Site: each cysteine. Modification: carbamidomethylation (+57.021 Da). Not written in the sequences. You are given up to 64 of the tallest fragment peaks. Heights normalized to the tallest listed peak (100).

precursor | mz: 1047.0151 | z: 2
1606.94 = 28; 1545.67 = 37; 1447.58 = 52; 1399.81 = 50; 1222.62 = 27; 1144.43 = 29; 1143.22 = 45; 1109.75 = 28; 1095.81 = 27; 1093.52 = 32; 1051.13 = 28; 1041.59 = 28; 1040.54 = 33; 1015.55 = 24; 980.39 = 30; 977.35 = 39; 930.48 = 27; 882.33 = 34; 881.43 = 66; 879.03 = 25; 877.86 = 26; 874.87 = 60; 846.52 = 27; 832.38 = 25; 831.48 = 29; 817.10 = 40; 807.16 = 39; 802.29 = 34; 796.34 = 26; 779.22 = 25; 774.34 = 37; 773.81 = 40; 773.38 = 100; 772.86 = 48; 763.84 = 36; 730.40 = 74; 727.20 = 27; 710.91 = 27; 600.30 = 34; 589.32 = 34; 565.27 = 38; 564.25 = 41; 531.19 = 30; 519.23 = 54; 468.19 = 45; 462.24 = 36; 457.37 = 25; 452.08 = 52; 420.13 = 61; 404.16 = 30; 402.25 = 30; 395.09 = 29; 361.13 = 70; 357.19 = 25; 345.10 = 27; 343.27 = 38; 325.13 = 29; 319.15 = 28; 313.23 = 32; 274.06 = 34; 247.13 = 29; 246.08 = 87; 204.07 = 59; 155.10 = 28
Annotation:
y2	204.07
y3	319.15
y4	420.13
y5	519.23
y8	881.43
y9	980.39
y10	1093.52
y14	1447.58
y15^2	773.38
b2	274.06
b3	361.13
b4	462.24
y4-H2O	402.25
b5-H2O	531.19
a2	246.08
y8+i	882.33
Peptide: CLSTSPPEAGLVSFQVTN[Deamidated]GK
Estimated confidence: very high, 99%
PTMs: deamidation on N18; Chemical formula: C90H145N23O32S; Calculated monoisotopic mass: 2092.0147 Da; Error: +0.5 ppm; Matched intensity: 33%; From protein: Aminotransferase, class V (Tery_0185, Q119Z8); Location: 324-343; Observed mass: 2092.016 Da; Residues whose order the peaks leave open: C1-L2, P7-G10, S13-Q15, G19-K20

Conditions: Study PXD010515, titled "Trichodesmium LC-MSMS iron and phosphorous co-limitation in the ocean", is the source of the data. Sampled organism(s): Trichodesmium erythraeum IMS101. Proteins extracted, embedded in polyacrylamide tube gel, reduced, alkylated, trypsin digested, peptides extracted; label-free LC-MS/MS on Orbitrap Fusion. The sample: strain: IMS101. Protease for the digest: trypsin. Recorded on Orbitrap Fusion. MS2 resolution: low (0.5 m/z tolerance).